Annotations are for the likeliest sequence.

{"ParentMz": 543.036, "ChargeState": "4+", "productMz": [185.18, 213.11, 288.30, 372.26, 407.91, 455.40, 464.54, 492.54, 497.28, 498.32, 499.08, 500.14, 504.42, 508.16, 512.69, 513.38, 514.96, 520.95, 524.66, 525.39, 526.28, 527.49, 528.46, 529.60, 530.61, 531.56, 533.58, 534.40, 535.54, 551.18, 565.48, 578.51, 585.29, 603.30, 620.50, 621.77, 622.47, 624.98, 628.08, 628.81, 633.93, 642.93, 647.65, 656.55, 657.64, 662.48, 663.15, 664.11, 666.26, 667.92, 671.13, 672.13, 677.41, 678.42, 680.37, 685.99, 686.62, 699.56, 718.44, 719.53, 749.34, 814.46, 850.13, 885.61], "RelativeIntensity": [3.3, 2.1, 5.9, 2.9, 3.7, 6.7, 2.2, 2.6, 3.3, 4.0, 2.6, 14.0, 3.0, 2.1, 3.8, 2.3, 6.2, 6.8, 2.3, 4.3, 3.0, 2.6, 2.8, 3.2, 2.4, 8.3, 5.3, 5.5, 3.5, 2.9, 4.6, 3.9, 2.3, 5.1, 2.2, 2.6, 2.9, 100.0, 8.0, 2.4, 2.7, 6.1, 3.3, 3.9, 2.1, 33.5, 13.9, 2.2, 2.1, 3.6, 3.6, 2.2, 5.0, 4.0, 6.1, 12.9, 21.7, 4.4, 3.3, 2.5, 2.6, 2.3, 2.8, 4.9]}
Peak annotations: 288.30 is y2 | 677.41 is y5 | 814.46 is y6 | 662.48 is y16(3+) | 185.18 is b2 | 528.46 is b5
What it could be:
  IASKKDELEDILHEMEIR (prob. 0.99)
Formula: C93H157N25O32S
Theoretical neutral mass: 2168.1147 Da
Share of listed intensity explained: 13%
Backbone bonds with an ion: 5 of 17
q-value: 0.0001
Protein: Myosin heavy chain, non-muscle (CGI_10008717, K1QXX7)
Protein positions: 677-694
Organism: Magallana gigas
Precursor neutral mass: 2168.115 Da

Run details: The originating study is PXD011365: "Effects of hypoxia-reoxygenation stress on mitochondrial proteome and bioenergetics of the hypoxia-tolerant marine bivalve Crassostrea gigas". The biological source of the sample is Magallana gigas. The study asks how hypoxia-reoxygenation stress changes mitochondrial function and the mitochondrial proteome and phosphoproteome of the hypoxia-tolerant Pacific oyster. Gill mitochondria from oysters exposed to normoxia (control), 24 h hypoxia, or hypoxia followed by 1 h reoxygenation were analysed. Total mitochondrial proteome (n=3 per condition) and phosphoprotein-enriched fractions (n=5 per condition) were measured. The sample: material: gill mitochondria; extract: phosphoprotein-enriched mitochondrial proteins. Digestion was done with trypsin. Fragment tolerance: 0.5 m/z.